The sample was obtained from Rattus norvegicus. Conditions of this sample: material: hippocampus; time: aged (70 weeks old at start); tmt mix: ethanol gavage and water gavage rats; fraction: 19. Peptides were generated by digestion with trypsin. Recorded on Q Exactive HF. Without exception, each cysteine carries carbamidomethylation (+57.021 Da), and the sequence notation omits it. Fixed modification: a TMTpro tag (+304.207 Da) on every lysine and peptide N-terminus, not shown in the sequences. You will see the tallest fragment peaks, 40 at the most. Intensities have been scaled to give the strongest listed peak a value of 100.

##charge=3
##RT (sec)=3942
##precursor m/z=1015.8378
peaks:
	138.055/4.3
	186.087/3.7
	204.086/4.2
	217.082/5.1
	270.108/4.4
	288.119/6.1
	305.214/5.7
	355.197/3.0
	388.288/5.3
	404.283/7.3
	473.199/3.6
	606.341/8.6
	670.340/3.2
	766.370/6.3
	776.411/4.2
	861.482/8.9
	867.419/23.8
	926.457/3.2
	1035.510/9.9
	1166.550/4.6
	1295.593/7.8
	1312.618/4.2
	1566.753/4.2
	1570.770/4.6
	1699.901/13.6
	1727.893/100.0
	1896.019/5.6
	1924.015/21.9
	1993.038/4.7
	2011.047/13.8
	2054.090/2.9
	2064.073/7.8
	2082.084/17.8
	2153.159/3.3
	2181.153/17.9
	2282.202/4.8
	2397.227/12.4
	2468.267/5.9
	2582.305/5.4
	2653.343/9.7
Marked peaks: 404.283 -> b1, 606.341 -> b3, 766.370 -> b4, 867.419 -> b5, 1035.510 -> b7, 1166.550 -> b8, 1295.593 -> b9, 1727.893 -> b10, 1924.015 -> b12, 2011.047 -> b13, 2082.084 -> b14, 2181.153 -> b15, 2282.202 -> b16, 2397.227 -> b17, 2468.267 -> b18, 2582.305 -> b19, 2653.343 -> b20, 288.119 -> y3-18, 1312.618 -> y23-18^2, 1993.038 -> b13-18, 2064.073 -> b14-18, 1699.901 -> a10, 1896.019 -> a12, 2054.090 -> a14, 2153.159 -> a15, 186.087 -> internal AN, 217.082 -> internal TD, 355.197 -> internal PVSA, 861.482 -> internal PAMEK, 305.214 -> cleaved tag
Peptide call: VSDCTPAMEKPVSAVTDANASEAS 99%
Mods: only the fixed ones
Theoretical neutral mass: 3044.4928 Da
Precursor error: -0.4 ppm
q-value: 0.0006
Species: Rattus norvegicus